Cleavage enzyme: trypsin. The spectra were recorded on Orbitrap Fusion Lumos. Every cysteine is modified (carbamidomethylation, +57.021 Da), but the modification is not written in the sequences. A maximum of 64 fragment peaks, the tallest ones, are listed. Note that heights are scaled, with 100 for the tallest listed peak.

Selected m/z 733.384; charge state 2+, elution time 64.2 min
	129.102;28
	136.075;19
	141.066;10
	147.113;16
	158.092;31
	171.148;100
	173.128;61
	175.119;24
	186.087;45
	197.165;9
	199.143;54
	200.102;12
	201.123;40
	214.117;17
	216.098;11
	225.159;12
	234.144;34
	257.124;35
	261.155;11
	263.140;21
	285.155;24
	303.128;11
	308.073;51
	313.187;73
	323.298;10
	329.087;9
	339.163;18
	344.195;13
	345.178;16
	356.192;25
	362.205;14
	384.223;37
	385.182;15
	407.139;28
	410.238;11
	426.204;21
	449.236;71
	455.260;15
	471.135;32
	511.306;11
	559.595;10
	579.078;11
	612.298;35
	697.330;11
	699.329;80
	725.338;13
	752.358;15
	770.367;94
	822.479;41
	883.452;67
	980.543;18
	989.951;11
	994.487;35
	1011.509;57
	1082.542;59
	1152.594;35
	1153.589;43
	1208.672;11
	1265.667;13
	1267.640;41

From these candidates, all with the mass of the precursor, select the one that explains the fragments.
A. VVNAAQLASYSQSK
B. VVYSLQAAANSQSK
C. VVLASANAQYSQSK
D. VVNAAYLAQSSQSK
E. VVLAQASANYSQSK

Chosen: A (VVNAAQLASYSQSK).

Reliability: 99%
Interpreted peaks: 129.10 y1-H2O+, 136.08 imm. Y, 147.11 y1+, 158.09 int. NA-CO, 171.15 a2+, 186.09 int. NA, 199.14 b2+, 200.10 int. AQ, 214.12 int. VN, 216.10 int. SQ, 234.14 y2+, 257.12 int. NAA, 285.16 int. VNA, 303.13 int. SQS, 313.19 b3+, 344.20 y3-H2O+, 345.18 y3-NH3+, 356.19 int. VNAA, 362.21 y3+, 384.22 b4+, 385.18 int. NAAQ, 449.24 y4+, 455.26 b5+, 612.30 y5+, 699.33 y6+, 752.36 y7-H2O+, 770.37 y7+, 883.45 y8+, 994.49 y9-NH3+, 1011.51 y9+, 1082.54 y10+, 1153.59 y11+, 1267.64 y12+